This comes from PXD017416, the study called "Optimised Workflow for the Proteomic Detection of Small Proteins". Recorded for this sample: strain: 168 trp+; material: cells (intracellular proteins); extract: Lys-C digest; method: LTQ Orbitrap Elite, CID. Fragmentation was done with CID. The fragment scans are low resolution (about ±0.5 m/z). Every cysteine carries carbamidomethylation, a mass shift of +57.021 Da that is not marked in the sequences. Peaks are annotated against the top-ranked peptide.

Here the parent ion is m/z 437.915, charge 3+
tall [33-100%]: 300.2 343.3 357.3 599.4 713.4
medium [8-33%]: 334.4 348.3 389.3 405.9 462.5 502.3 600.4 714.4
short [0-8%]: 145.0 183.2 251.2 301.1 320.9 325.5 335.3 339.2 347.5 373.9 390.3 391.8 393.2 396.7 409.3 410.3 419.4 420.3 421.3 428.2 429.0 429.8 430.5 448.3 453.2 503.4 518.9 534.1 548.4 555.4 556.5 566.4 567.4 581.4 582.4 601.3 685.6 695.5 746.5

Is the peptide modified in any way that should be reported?
Modifications to report: none.

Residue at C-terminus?
Lysine, written K.

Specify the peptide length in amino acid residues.
11 residues.

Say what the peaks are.
y3 +LEK (389.3); y4 +I (502.3); y5 +P (599.4); y5²⁺ (300.2); y6 +F (746.5); y6²⁺ (373.9); y9²⁺ +HDL (556.5); b5 (566.4); b6 +F (713.4); b6²⁺ (357.3); b7²⁺ +P (405.9); b8²⁺ +I (462.5); b9²⁺ +L (518.9); b6-H2O²⁺ (348.3); b7-H2O²⁺ (396.7); y3 13C (390.3); y4 13C (503.4); b5 13C (567.4); y5 13C (600.4); b6 13C (714.4)

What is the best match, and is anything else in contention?
1. SLHDLFPILEK | 99%

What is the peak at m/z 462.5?
The m/z 462.5 peak is b8²⁺, meaning the first 8 residues (SLHDLFPI), charge 2+.